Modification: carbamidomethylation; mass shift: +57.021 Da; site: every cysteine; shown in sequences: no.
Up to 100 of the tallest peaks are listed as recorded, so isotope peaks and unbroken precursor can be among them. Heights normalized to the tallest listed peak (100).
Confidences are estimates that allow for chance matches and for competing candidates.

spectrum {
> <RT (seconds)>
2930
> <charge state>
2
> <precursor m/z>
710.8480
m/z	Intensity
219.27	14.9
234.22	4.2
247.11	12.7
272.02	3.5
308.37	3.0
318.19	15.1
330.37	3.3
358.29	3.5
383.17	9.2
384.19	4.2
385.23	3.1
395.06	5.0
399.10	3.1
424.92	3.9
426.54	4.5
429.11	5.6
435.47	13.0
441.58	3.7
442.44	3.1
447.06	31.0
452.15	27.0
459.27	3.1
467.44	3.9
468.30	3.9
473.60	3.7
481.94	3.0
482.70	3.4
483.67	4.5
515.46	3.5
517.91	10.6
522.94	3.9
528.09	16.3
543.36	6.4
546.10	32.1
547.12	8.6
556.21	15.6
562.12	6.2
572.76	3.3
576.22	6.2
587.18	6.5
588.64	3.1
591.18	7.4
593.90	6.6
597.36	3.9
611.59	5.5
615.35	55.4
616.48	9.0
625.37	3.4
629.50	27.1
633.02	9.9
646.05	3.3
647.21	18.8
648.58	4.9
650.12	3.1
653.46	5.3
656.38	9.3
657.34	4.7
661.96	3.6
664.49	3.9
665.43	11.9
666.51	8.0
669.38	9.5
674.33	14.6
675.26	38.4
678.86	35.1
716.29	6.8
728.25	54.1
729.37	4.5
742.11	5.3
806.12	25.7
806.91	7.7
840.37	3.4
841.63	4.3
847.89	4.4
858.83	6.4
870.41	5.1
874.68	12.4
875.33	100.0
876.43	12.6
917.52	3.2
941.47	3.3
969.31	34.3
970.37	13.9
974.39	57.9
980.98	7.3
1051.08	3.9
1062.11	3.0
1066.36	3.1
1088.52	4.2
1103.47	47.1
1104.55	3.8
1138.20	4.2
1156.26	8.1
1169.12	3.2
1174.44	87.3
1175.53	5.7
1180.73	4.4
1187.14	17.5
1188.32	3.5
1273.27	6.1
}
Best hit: M(ox)VAEVFIYW(diox)SK
Assignment confidence: 0.90
Also possible: n/a
Modifications: oxidation on M1 and dioxidation on W9; Elemental formula: C67H97N13O19S; Precursor error: +4.9 ppm; Matched intensity: 58%; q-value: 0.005; From protein: Ryanodine receptor 2 (Ryr2, E9Q401); Taxon: Mus musculus
Ions assigned:
y2+	234.22
y3+	452.15
y4+	615.35
y5+	728.25
y6+	875.33
y7+	974.39
y8+	1103.47
y9+	1174.44
b2+	247.11
b3+	318.19
b4+	447.06
b5+	546.10
b7+	806.12
b8+	969.31
b4-H2O+	429.11
b5-H2O+	528.09
b6-H2O+	675.26
b5+ 13C	547.12
y4+ 13C	616.48
y5+ 13C	729.37
y6+ 13C	876.43
b8+ 13C	970.37
y8+ 13C	1104.55
y9+ 13C	1175.53

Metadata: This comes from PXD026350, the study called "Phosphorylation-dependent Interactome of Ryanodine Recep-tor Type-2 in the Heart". The biological source of the sample is Mus musculus. Sample conditions: material: heart ventricle lysate. Digest: trypsin. Recorded with CID fragmentation (instrument: LTQ Orbitrap Discovery). Fragment masses are of low resolution, good to about 0.5 m/z.